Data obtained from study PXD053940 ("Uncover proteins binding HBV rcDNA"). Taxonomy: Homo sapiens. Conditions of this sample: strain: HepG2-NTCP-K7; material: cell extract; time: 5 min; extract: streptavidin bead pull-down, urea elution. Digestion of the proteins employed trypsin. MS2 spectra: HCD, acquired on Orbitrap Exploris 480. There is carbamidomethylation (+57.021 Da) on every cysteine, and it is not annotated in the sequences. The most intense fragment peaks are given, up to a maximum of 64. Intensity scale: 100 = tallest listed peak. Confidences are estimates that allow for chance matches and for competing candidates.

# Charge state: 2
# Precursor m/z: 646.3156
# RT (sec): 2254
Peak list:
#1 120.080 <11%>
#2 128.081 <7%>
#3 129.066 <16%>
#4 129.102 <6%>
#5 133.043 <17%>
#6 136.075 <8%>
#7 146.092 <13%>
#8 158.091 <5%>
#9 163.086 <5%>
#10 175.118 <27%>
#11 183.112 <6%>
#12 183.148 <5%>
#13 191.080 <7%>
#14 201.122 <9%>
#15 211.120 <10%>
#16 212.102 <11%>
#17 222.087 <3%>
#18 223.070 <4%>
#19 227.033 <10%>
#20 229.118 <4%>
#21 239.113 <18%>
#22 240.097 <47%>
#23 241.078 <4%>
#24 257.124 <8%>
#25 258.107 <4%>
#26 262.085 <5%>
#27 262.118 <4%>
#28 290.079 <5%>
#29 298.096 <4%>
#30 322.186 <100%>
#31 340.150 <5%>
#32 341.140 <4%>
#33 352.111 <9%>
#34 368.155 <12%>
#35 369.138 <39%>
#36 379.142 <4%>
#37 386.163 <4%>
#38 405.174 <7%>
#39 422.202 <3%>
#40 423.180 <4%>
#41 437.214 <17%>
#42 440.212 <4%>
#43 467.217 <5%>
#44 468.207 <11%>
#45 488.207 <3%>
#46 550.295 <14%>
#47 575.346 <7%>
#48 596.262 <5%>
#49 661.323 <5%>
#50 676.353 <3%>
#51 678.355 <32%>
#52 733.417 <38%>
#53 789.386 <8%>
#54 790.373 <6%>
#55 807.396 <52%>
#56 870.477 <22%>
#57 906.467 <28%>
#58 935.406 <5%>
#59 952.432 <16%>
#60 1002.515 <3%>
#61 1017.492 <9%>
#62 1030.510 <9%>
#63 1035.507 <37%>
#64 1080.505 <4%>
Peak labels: 175.118 is y1, 322.186 is y2, 437.214 is y3, 550.295 is y4, 678.355 is y5, 807.396 is y6, 906.467 is y7, 1035.507 is y8, 257.124 is b2, 386.163 is b3, 158.091 is y1-NH3, 661.323 is y5-NH3, 789.386 is y6-H2O, 790.373 is y6-NH3, 1017.492 is y8-H2O, 239.113 is b2-H2O, 240.097 is b2-NH3, 368.155 is b3-H2O, 369.138 is b3-NH3, 468.207 is b4-NH3, 596.262 is b5-H2O, 952.432 is b8-H2O, 201.122 is int EV-CO, 229.118 is int EV, 258.107 is int QE, 120.080 is imm F
Call: QQEVEQLDFR
Est. probability: 0.99
Cleavages seen: 8 of 9
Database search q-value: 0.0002
From protein: Myosin light chain kinase, smooth muscle (MYLK, Q15746)
Residues: 889-898
Protein's organism: Homo sapiens
Precursor neutral mass: 1290.617 Da